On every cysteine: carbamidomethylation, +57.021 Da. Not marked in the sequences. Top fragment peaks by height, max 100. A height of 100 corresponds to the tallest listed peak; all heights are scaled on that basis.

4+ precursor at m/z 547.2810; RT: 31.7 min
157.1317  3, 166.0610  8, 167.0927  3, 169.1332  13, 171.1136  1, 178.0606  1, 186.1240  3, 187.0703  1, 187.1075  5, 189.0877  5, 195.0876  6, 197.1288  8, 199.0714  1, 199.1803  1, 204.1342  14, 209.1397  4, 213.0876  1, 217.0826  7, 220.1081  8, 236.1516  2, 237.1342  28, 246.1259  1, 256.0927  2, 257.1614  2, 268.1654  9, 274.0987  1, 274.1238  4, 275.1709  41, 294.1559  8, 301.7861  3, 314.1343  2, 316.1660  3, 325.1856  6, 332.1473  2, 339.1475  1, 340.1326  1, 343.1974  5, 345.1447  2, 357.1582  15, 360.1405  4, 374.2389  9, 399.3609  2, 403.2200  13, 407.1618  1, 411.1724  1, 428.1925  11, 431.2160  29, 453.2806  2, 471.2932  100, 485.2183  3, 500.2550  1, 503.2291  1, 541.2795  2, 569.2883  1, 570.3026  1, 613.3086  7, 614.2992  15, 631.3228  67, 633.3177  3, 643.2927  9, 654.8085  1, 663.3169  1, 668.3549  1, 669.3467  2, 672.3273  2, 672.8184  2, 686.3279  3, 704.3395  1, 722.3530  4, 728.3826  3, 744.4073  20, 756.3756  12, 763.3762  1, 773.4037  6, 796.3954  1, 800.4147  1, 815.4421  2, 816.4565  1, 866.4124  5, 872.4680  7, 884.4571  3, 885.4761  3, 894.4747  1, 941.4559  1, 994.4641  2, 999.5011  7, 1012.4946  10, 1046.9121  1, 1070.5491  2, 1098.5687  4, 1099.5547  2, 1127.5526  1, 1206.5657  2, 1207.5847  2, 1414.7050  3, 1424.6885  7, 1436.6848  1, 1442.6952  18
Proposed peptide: VHGHPDLKDVSEGAICPVAGK (firm)
PTMs: only the fixed ones; Calculated monoisotopic mass: 2185.0950 Da; Backbone bonds with an ion: 15 of 20; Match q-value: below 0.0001; Protein match: Uncharacterized protein (SMACR_03617, A0A8S8ZZ68); Protein's organism: Sordaria macrospora; Residues the ladder does not order: V1-H2, P5-D6, K8-D9, S11-E12, G20-K21
Fragment ions: 167.0927 (internal HG-CO), 169.1332 (internal PV-CO), 171.1136 (internal VA), 186.1240 (y(2)-H2O+), 187.0703 (internal EG), 187.1075 (y(2)-NH3+), 189.0877 (internal SE-CO), 195.0876 (internal HG), 197.1288 (internal PV), 199.0714 (internal SE-H2O), 204.1342 (y(2)+), 209.1397 (a(2)+), 213.0876 (internal PD), 217.0826 (internal SE), 236.1516 (y(5)++), 237.1342 (b(2)+), 246.1259 (internal IC-CO), 257.1614 (y(3)-H2O+), 268.1654 (internal PVA), 274.1238 (internal IC), 275.1709 (y(3)+), 294.1559 (b(3)+), 316.1660 (y(6)++), 325.1856 (internal PVAG), 332.1473 (internal HGH), 343.1974 (internal KDV), 357.1582 (internal CPV), 374.2389 (y(4)+), 403.2200 (a(4)+), 428.1925 (internal CPVA), 431.2160 (b(4)+), 471.2932 (y(5)+), 500.2550 (b(9)++), 541.2795 (b(10)-NH3++), 569.2883 (internal PDLKD), 614.2992 (y(6)-NH3+), 631.3228 (y(6)+), 643.2927 (b(6)+), 686.3279 (b(13)++), 728.3826 (a(7)+), 744.4073 (y(7)+), 756.3756 (b(7)+), 815.4421 (y(8)+), 872.4680 (y(9)+), 999.5011 (b(9)+), 1098.5687 (b(10)+), 1414.7050 (a(14)+), 1424.6885 (b(14)-H2O+), 1442.6952 (b(14)+)

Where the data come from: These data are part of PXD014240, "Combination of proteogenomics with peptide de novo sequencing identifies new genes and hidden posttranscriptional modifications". The sample material stems from Sordaria macrospora. Digestion was done with trypsin.